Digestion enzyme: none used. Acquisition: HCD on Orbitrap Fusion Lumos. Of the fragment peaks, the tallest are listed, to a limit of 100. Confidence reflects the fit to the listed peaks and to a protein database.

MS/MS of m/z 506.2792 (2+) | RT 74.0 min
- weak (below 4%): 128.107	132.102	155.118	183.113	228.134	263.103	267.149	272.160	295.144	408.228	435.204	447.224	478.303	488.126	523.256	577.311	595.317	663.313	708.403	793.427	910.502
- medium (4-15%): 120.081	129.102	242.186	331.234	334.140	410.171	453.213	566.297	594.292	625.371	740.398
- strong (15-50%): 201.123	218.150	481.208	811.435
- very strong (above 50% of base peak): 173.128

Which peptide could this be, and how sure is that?
* TVADFFIKA (99%)

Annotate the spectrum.
- 120.081: imm. F
- 173.128: a2
- 183.113: b2-H2O
- 201.123: b2
- 218.150: y2
- 242.186: int. IK
- 263.103: int. DF
- 267.149: int. FF-CO
- 272.160: b3
- 295.144: int. FF
- 331.234: y3
- 334.140: int. ADF
- 408.228: int. FFI
- 410.171: int. DFF
- 478.303: y4
- 481.208: int. ADFF
- 523.256: int. DFFI
- 625.371: y5
- 663.313: b6-H2O
- 740.398: y6
- 793.427: y7-H2O
- 811.435: y7
- 910.502: y8

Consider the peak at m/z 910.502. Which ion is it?
That peak, m/z 910.502, is y8: the last 8 residues (VADFFIKA), charge 1+.